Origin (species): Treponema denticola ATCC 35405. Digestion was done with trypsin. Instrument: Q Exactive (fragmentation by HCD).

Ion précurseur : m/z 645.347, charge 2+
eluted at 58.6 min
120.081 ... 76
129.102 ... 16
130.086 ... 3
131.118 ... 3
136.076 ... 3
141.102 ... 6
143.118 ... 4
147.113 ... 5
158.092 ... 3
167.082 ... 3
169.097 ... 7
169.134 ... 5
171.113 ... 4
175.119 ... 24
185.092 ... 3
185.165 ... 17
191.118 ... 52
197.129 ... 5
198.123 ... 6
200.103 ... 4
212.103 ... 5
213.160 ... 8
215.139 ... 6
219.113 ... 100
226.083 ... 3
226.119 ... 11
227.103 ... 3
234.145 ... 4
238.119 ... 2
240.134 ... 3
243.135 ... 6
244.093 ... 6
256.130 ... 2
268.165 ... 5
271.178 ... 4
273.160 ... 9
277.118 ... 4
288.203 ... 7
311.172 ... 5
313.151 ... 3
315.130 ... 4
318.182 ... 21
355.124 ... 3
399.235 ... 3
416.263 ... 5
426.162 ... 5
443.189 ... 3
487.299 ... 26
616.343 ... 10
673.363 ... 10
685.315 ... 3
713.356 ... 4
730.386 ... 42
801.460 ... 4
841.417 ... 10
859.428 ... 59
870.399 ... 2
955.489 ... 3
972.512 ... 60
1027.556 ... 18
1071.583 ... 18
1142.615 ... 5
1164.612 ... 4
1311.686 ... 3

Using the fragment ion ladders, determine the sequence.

For precursor m/z 645.347 and charge 2+: neutral mass 1288.679 Da.

y ions in order from the C-terminus, measured from water plus a proton (19.018):
y1 175.119: +156.101 = R
y2 288.203: +113.084 = L/I
y3 416.263: +128.060 = Q
y4 487.299: +71.036 = A
y5 616.343: +129.044 = E
y6 730.386: +114.043 = N
y7 859.428: +129.042 = E
y8 972.512: +113.084 = L/I
y9 1071.583: +99.071 = V
y10 1142.615: +71.032 = A
Gap between the last y ion and the whole peptide (MH+): 147.07 = F

b series read N-terminus first; origin at a proton (1.007):
b2 219.113: +218.106 = a gap that could be A + F
b3 318.182: +99.069 = V

The matched peptide is FAVLENEAQIR, calculated mass 1288.678 Da. The steps do not tell L from I, so the letters chosen there are not shown by the ladders.

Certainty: high
Marked peaks:
219.113: b2
120.081: imm(F)
972.512: y8
859.428: y7
191.118: a2
730.386: y6
487.299: y4
175.119: y1
318.182: b3
1071.583: y9
185.165: internal-VL-CO
616.343: y5
841.417: y7-H2O
213.160: internal-VL
288.203: y2
244.093: internal-EN
243.135: internal-LE
215.139: internal-LE-CO
1142.615: y10
416.263: y3
713.356: y6-NH3
271.178: y2-NH3
200.103: internal-AQ
171.113: internal-AV
315.130: internal-NEA
143.118: internal-AV-CO
158.092: y1-NH3
226.083: internal-EN-H2O
443.189: internal-NEAQ
955.489: y8-NH3
399.235: y3-NH3